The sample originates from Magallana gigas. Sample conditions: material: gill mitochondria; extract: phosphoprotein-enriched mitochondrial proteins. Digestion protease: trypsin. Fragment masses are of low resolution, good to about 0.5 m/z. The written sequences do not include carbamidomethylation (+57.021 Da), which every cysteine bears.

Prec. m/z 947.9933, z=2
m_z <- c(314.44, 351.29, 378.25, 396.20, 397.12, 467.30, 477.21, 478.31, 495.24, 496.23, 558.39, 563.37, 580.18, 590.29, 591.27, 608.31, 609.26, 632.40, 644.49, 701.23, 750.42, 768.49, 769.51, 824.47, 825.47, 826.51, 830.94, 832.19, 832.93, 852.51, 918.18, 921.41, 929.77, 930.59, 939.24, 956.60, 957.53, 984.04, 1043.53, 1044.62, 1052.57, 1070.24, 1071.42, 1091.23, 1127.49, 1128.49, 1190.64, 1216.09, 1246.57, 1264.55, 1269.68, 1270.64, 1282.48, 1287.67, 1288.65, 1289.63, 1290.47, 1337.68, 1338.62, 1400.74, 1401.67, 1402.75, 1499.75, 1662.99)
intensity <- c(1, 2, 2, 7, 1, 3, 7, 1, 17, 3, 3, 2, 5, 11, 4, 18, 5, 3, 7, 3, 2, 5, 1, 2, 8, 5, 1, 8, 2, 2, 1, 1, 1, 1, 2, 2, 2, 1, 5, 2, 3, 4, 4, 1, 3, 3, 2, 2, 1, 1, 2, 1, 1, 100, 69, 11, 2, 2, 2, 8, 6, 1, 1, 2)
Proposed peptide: TMYVIPFSMGPIGGPLSK
Est. probability: 0.99
Formula: C88H139N19O23S2
Mass error: -0.6 ppm
Neutral mass: 1893.972 Da
Fragment annotation:
- b3, 396.20
- b3+i, 397.12
- a4, 467.30
- b4-H2O, 477.21
- b4-H2O+i, 478.31
- b4, 495.24
- b4+i, 496.23
- y6, 558.39
- a5, 580.18
- b5-H2O, 590.29
- b5, 608.31
- b5+i, 609.26
- y13²⁺, 644.49
- y8, 768.49
- y8+i, 769.51
- y9, 825.47
- y9+i, 826.51
- y16²⁺, 832.19
- b7, 852.51
- y11, 1043.53
- y11+i, 1044.62
- b9-H2O, 1052.57
- b10, 1127.49
- y13, 1287.67
- y13+i, 1288.65
- b12, 1337.68
- b12+i, 1338.62
- y14, 1400.74
- y14+i, 1401.67